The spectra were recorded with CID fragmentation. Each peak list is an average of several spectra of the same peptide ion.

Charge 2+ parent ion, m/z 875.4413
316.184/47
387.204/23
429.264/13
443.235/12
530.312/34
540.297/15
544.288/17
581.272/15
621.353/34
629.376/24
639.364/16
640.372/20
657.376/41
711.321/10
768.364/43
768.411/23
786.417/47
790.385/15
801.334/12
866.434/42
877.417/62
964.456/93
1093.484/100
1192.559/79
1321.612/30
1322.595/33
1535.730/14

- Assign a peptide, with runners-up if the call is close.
  TITLEVESSDTVDNVK (very high, 99%)

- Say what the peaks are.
  790.385: y7
877.417: y8
964.456: y9
1093.484: y10
1192.559: y11
1321.612: y12
1535.730: y14
768.364: y14++
316.184: b3
429.264: b4
657.376: b6
786.417: b7
540.297: b5-H2O
639.364: b6-H2O
768.411: b7-H2O
629.376: a6
866.434: precursor-H2O++
1322.595: y12 isotope

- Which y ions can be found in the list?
  y7, y8, y9, y10, y11, y12 and y14.

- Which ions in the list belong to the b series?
  b3, b4, b6 and b7.

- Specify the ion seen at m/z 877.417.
  m/z 877.417, ion y8, the last 8 residues (SDTVDNVK), charge 1+.